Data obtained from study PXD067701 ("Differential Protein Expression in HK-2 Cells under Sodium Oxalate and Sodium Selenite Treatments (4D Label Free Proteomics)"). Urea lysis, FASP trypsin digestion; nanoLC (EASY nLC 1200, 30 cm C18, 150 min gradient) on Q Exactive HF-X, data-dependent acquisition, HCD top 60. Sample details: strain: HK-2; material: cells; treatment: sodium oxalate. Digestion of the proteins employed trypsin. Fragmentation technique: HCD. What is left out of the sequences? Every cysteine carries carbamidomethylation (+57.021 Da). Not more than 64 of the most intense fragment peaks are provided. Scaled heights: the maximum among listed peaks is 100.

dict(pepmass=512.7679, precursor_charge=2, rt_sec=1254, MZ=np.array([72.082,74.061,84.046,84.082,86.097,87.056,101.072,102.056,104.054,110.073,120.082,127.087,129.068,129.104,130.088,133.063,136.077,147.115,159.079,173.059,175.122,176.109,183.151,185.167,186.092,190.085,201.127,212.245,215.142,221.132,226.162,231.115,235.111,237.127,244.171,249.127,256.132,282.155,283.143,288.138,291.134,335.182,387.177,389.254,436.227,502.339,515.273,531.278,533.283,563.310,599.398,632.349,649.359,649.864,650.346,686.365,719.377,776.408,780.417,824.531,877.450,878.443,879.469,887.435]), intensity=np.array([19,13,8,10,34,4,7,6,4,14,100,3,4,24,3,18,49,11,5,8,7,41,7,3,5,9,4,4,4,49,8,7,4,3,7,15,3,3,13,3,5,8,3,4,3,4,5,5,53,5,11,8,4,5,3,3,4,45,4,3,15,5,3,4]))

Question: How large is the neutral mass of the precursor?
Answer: 1023.521 Da, where the mass equals 2 times (m/z − 1.00728).

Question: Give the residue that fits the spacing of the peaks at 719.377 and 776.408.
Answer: The residue mass of glycine (G) is 57.021, which matches the gap of 57.031.

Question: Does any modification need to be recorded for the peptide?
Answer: No, nothing to report.

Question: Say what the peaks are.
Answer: 72.082 immonium V; 74.061 immonium T; 84.082 immonium K-NH3; 104.054 immonium M; 120.082 immonium F; 129.104 y1-H2O; 130.088 y1-NH3; 147.115 y1; 159.079 int. TG; 221.132 a2; 231.115 b2-H2O; 249.127 b2; 256.132 int. PTG; 288.138 b3-H2O; 335.182 y3; 387.177 int. PTGM; 436.227 y4; 515.273 y5-H2O; 533.283 y5; 632.349 y6; 719.377 y7; 776.408 y8; 877.450 y9

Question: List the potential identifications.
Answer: FTGSVPTGMK (prob. 99%)

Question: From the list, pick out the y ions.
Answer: y1, y3, y4, y5, y6, y7, y8 and y9.

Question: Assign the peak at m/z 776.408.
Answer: The signal at m/z 776.408 corresponds to y8, namely the last 8 residues (GSVPTGMK), charge 1+.